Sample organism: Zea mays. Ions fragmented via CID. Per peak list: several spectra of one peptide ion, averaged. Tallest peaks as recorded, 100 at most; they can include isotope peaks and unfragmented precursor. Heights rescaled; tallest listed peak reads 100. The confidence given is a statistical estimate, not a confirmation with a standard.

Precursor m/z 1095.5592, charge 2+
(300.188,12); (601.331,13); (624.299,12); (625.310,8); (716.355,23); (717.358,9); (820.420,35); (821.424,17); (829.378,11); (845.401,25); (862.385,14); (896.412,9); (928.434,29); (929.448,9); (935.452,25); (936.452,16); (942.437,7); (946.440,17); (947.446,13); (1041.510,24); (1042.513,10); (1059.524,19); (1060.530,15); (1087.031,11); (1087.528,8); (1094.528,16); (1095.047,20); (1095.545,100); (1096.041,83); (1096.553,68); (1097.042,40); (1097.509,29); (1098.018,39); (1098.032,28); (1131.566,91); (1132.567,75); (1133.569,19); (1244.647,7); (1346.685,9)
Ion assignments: 300.188 (b3); 601.331 (b6); 624.299 (y6); 625.310 (y6+i); 716.355 (b7); 717.358 (b7+i); 820.420 (y8); 821.424 (y8+i); 845.401 (b8); 896.412 (y17^2); 928.434 (b9-18); 929.448 (b9-18+i); 935.452 (y9); 936.452 (y9+i); 946.440 (b9); 947.446 (b9+i); 1041.510 (b10-18); 1042.513 (b10-18+i); 1059.524 (b10); 1060.530 (b10+i); 1087.031 (p-17^2); 1087.528 (p-17^2+i); 1095.545 (p^2); 1096.041 (p^2+i); 1096.553 (p^2+2i); 1097.042 (p^2+3i); 1131.566 (y11); 1132.567 (y11+i); 1133.569 (y11+2i); 1244.647 (y12)
ID: LVSVAMDETLPVDPVGATYGR (prob. 99%)
Modifications: none | Monoisotopic mass: 2189.1038 Da | Matched intensity: 83% | Bonds covered: 10 of 20 | Residues whose order the peaks leave open: L1-S3, A5-M6, P11-V12, P14-V15, G16-R21